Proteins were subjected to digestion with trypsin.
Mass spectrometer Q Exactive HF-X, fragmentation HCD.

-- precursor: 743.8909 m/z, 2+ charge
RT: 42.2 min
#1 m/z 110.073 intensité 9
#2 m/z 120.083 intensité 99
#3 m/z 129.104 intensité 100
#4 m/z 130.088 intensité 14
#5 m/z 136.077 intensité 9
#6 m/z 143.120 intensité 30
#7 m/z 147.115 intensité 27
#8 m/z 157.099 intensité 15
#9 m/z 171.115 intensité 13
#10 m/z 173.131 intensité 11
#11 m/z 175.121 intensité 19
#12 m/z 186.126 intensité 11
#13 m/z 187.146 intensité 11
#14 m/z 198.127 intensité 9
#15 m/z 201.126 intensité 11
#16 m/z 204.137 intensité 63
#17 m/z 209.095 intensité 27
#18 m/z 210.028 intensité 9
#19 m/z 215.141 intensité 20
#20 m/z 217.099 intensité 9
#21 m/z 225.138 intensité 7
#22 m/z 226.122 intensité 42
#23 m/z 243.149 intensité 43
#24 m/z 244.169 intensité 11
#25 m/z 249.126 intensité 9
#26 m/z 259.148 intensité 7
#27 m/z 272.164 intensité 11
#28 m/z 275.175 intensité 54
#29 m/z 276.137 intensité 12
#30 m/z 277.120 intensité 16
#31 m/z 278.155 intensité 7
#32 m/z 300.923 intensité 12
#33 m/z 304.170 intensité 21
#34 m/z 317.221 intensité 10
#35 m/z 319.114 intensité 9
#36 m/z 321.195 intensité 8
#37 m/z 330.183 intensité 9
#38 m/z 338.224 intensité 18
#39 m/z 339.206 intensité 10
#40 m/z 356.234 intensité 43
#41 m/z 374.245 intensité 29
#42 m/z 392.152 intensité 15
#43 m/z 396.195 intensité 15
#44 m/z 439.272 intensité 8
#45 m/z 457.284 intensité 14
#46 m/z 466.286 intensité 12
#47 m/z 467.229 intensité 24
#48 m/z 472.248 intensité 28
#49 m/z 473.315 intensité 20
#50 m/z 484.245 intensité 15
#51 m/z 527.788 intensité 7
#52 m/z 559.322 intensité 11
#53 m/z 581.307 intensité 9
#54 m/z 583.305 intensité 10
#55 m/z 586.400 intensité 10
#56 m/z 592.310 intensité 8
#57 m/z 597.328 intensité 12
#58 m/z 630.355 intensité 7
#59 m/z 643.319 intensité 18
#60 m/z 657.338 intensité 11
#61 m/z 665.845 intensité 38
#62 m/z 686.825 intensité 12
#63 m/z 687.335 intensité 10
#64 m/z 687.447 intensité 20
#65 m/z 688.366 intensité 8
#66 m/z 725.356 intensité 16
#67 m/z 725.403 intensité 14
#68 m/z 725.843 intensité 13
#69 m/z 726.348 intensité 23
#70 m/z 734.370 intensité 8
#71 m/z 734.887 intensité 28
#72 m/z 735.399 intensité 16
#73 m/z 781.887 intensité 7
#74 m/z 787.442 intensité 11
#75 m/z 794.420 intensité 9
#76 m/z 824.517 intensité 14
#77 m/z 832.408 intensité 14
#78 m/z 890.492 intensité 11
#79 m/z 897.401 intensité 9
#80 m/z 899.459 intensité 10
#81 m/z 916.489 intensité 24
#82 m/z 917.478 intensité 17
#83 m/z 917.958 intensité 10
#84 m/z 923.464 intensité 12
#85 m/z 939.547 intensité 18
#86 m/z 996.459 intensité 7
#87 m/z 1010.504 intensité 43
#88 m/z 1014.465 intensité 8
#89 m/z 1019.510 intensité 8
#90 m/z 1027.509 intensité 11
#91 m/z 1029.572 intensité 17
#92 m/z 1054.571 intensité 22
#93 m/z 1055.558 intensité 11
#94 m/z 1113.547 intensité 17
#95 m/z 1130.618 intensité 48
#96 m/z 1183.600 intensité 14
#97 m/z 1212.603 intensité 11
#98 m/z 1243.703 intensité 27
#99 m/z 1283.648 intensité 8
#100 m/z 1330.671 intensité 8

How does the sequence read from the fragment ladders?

The precursor sits at m/z 743.8909 with charge 2+, so the neutral mass is 1485.767 Da.

Beginning at water plus a proton (19.018), read the y ions from the C-terminus:
y1 147.115: +128.097 = K
y2 204.137: +57.022 = G
y3 275.175: +71.038 = A
y4 374.245: +99.070 = V
y5 473.315: +99.070 = V
y6 586.400: +113.085 = L/I
y7 687.447: +101.047 = T
y8 824.517: +137.070 = H
y9 939.547: +115.030 = perhaps D
y10 1054.571: +115.024 = D
y11 1183.600: +129.029 = E
y12 1330.671: +147.071 = F
Intact peptide (MH+) less the final y ion: 156.10 = maybe R, or G + V; order not shown

b series, reading in from the N-terminus, initial value a proton (1.007):
b? 157.099: +156.092 = maybe R, or G + V; order not shown
b? 304.170: +147.071 = F
b? 1014.465: +710.295 = residues not identified by this step
b? 1212.603: +198.138 = perhaps V + V
b? 1283.648: +71.045 = A
From: last b ion; to: whole peptide (MH+ - H2O); difference: 185.12 = maybe G + K; order not shown

The steps fix [156.092]FED[115.030]HTLVVAGK, where a mass stands for residues that they leave open. Each L may be isoleucine.

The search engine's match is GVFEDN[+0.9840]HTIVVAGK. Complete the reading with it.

- GV: calculated 156.090, observed 156.092
- N[+0.9840]: calculated 115.027, observed 115.030
The peptide's calculated mass is 1485.746 Da.

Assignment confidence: 99%
Interpreted peaks: 147.115 -> y1; 204.137 -> y2; 275.175 -> y3; 374.245 -> y4; 473.315 -> y5; 586.400 -> y6; 687.447 -> y7; 824.517 -> y8; 939.547 -> y9; 1054.571 -> y10; 527.788 -> y10²⁺; 1183.600 -> y11; 592.310 -> y11²⁺; 1330.671 -> y12; 665.845 -> y12²⁺; 157.099 -> b2; 304.170 -> b3; 1014.465 -> b9; 1212.603 -> b11; 1283.648 -> b12; 130.088 -> y1-NH3; 186.126 -> y2-H2O; 356.234 -> y4-H2O; 583.305 -> y11-H2O²⁺; 392.152 -> b7-NH3²⁺; 996.459 -> b9-H2O; 129.104 -> a2; 734.887 -> precursor-H2O²⁺; 467.229 -> int(N[+0.9840]HTI); 110.073 -> imm(H); 120.083 -> imm(F)